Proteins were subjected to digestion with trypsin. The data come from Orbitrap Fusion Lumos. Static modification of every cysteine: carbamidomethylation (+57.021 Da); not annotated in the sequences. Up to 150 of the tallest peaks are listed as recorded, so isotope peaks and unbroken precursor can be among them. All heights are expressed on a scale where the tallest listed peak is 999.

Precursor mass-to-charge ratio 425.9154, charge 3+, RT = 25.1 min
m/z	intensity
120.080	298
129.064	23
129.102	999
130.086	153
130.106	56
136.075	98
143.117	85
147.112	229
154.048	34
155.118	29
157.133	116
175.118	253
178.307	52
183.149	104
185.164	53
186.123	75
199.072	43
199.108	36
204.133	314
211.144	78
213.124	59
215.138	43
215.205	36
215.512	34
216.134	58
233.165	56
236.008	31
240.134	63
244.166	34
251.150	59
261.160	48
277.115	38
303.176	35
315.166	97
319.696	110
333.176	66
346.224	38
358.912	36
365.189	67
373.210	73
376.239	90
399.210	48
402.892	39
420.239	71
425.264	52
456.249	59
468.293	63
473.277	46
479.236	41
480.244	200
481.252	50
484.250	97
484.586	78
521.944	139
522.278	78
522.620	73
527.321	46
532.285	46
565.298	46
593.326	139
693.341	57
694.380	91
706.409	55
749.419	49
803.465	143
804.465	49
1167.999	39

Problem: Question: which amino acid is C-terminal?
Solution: The residue is lysine (K).

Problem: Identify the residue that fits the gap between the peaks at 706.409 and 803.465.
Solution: The separation is 97.056, consistent with proline (P) at residue mass 97.053.

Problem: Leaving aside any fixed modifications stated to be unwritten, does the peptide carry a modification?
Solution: The answer is no.

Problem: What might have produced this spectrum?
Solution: KESKPLIFEGK
Certainty: secure

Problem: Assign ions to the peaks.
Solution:
y1+ +K 147.112
y2+ +G 204.133
y3+ +E 333.176
y4+ +F 480.244
y5+ +I 593.326
y6+ +L 706.409
y7+ +P 803.465
y1-H2O+ 129.102
y1-NH3+ 130.086
y2-H2O+ 186.123
y3-H2O+ 315.166
b2-H2O+ 240.134
b4-NH3+ 456.249
precursor-NH3+++ 420.239
F immonium 120.080
y1-H2O+ isotope 130.106
y4+ isotope 481.252
y7+ isotope 804.465

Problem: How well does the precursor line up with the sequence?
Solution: Error in ppm: +0.7 (calculated m/z 425.9151).